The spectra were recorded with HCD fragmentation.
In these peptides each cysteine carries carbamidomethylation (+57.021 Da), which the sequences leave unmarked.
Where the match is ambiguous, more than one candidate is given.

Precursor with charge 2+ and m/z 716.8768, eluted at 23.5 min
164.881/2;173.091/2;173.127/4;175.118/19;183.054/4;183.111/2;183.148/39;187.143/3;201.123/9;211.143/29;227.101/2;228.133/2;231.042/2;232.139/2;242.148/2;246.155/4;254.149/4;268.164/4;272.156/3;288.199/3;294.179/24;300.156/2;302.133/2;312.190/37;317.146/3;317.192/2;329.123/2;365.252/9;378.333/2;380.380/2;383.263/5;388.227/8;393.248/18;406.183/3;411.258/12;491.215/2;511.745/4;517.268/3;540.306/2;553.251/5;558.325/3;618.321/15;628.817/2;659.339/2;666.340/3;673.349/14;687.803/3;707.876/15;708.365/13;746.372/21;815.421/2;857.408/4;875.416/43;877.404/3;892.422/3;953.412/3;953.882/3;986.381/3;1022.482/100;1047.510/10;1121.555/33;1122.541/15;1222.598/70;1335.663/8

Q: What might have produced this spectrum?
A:
1. PLTVFEQTEAAAR	secure

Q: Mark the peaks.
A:
y1	175.118
y2	246.155
y3	317.192
y4	388.227
y5	517.268
y6	618.321
y7	746.372
y8	875.416
y9	1022.482
y9^2	511.745
y10	1121.555
y11	1222.598
b2	211.143
b3	312.190
b4	411.258
b5	558.325
b7	815.421
y8-H2O	857.408
y12-H2O^2	659.339
b3-H2O	294.179
b4-H2O	393.248
a2	183.148
a4	383.263
int. TV-CO	173.127
int. TV-H2O	183.111
int. TV	201.123
int. TEA	302.133

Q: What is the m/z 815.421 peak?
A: m/z 815.421 is identified as b7, representing the first 7 residues (PLTVFEQ), charge 1+.

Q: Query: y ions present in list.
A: y1, y2, y3, y4, y5, y6, y7, y8, y9, y10 and y11.